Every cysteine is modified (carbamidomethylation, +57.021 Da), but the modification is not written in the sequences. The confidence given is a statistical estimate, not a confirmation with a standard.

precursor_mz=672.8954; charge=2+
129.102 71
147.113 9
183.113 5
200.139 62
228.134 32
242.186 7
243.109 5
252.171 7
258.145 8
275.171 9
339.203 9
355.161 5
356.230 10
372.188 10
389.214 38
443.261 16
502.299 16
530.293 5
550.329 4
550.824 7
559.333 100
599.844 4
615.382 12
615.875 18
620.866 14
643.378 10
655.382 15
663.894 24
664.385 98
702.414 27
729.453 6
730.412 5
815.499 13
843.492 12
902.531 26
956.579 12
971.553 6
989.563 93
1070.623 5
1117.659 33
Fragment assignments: y(1)+ = 147.113, y(2)+ = 275.171, y(3)+ = 389.214, y(4)+ = 502.299, y(5)+ = 615.382, y(6)+ = 702.414, y(7)+ = 815.499, y(8)+ = 902.531, y(9)+ = 989.563, y(10)+ = 1117.659, y(10)++ = 559.333, y(11)++ = 615.875, b(2)+ = 228.134, b(3)+ = 356.230, b(4)+ = 443.261, b(5)+ = 530.293, b(6)+ = 643.378, b(7)+ = 730.412, b(8)+ = 843.492, b(9)+ = 956.579, b(10)+ = 1070.623, b(11)++ = 599.844, y(1)-H2O+ = 129.102, y(2)-NH3+ = 258.145, y(3)-NH3+ = 372.188, y(9)-H2O+ = 971.553, y(10)-H2O++ = 550.329, y(10)-NH3++ = 550.824, b(3)-NH3+ = 339.203, a(2)+ = 200.139, precursor-H2O++ = 663.894, precursor-NH3++ = 664.385, internal LK = 242.186, internal NQ = 243.109
Proposed sequence: NLKSSLSLINQK
Confidence: 0.99
Modifications: none
Calculated mass: 1343.7773 Da
Bond coverage: 11 of 11
Measured neutral mass: 1343.776 Da

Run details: Sample conditions: run type: standard. The method of fragmentation was HCD. Origin: chemical peptide synthesis.